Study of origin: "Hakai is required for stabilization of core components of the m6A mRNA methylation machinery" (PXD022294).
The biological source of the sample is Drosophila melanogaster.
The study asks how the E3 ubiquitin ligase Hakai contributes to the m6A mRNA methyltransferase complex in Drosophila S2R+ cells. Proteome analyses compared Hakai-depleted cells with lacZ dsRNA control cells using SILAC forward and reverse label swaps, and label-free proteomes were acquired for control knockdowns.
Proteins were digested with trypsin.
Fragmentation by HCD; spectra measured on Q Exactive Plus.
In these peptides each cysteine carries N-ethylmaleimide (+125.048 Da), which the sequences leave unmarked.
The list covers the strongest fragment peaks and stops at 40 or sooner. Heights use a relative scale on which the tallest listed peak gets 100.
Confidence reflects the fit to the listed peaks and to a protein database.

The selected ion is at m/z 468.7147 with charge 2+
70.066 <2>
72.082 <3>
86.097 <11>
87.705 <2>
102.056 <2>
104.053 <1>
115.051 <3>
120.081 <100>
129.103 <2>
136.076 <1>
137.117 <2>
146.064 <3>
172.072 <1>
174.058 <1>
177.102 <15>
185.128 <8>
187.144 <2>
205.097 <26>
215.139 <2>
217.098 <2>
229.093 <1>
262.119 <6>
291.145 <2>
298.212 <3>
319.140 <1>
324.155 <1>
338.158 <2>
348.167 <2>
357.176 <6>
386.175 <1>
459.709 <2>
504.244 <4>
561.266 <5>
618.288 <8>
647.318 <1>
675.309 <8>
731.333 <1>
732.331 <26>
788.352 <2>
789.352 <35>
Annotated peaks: 185.128 -> y1 +R[Label:13C(6)15N(4)], 357.176 -> y3 +GD, 504.244 -> y4 +F, 561.266 -> y5 +G, 618.288 -> y6 +G, 675.309 -> y7 +G, 338.158 -> y7++, 732.331 -> y8 +G, 789.352 -> y9 +G, 205.097 -> b2 +FG, 262.119 -> b3 +G, 319.140 -> b4 +G, 386.175 -> y9-H2O++, 177.102 -> a2, 291.145 -> a4, 459.709 -> p-H2O++, 115.051 -> int(GG), 172.072 -> int(GGG), 229.093 -> int(GGGG), 120.081 -> Imm-F
Putative IDs: {"FGGGGGFGDR[Label:13C(6)15N(4)]": 0.99}
Theoretical neutral mass: 935.4125 Da
Intensity explained: 84%
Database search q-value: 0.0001
Source protein: ATP-dependent RNA helicase p62 (Rm62, P19109)
Protein positions: 209-218
Protein's organism: Drosophila melanogaster
Measured neutral mass: 935.415 Da
Residues whose order the peaks leave open: G8-D9